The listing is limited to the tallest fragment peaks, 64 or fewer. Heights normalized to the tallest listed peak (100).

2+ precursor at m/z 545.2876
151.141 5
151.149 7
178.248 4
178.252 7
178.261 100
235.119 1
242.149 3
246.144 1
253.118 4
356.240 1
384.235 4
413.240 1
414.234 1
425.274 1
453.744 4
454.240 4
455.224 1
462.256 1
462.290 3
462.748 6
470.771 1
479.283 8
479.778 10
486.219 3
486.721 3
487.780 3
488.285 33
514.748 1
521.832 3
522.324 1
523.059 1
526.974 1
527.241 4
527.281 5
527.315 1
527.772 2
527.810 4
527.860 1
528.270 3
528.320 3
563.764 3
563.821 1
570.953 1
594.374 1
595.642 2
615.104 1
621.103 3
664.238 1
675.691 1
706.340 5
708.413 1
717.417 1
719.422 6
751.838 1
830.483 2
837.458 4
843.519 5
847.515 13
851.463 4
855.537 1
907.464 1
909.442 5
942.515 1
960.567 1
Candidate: QRVPINESF (probable)
Molecular formula: C48H76N14O15
Matched intensity: 11%
Bond coverage: 5 of 8
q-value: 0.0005
Taxon: Homo sapiens
Neutral mass: 1088.561 Da
Order taken from the database: Q1-V3, P4-I5
Annotation: y2 253.118 | a3 356.240 | b3 384.235 | b8-H2O++ 453.744 | b8-NH3++ 454.240 | b8++ 462.748 | b5 594.374 | y6 706.340 | b6 708.413 | b7 837.458 | b8-NH3 907.464

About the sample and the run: Organism(s): Homo sapiens. The sample: material: brain tumor tissue; clinical group: medulloblastoma; extract: HLA class I immunoprecipitation (W6/32). No digest: the peptides were measured without adding a protease. Acquired on Orbitrap Fusion Lumos with CID.